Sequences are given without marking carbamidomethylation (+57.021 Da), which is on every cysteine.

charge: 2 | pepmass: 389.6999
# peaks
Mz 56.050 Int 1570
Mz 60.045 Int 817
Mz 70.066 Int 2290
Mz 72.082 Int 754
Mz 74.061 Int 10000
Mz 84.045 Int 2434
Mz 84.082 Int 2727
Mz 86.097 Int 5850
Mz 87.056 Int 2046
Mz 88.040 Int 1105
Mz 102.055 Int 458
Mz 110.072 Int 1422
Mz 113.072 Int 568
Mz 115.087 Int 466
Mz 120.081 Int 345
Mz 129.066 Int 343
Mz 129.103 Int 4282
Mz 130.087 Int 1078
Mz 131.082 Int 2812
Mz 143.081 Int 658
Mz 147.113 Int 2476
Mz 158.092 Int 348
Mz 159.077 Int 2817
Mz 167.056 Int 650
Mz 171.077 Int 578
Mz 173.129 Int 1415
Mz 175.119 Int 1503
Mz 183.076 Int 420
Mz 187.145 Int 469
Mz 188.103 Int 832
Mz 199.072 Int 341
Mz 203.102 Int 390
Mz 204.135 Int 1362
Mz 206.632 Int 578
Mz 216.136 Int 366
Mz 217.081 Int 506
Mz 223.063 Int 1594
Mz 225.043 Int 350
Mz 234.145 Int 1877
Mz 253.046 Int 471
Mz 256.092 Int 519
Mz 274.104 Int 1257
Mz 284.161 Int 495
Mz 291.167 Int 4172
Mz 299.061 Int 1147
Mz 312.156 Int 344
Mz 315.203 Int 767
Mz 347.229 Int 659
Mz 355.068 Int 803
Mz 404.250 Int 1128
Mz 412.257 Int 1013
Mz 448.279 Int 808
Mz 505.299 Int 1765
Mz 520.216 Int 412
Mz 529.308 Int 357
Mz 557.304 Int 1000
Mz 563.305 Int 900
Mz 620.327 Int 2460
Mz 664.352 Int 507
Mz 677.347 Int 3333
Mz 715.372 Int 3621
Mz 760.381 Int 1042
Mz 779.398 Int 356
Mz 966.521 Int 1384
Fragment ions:
147.113 y1+ +K
204.135 y2+ +G
291.167 y3+ +S
404.250 y4+ +I
505.299 y5+ +T
620.327 y6+ +D
677.347 y7+ +G
159.077 b2+ +TG
274.104 b3+ +D
129.103 y1-H2O+
130.087 y1-NH3+
256.092 b3-H2O+
74.061 a1+
131.082 a2+
199.072 internal-DT-H2O
217.081 internal-DT
60.045 Imm-S
84.082 Imm-K-NH3
86.097 Imm-L/I
88.040 Imm-D
Candidates:
#1 TGDTISGK - 99%
Modifications: none; Mass error: -2.1 ppm; Explained intensity: 55%; Backbone bonds with an ion: 7 of 7; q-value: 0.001; Protein's organism: Enterobacter cloacae

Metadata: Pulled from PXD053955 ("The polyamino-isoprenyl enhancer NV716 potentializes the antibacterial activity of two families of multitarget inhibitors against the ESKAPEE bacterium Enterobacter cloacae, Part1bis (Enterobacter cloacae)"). In terms of species, the sample is from Enterobacter cloacae. Experimental condition: strain: ATCC 23355; material: cell lysate; extract: streptavidin enrichment of click-labelled proteins. Proteins were digested with trypsin. Instrument for these spectra: Q Exactive Plus. These are deconvoluted peaks, so an ion of higher charge, the precursor included, can appear at its 1+ m/z.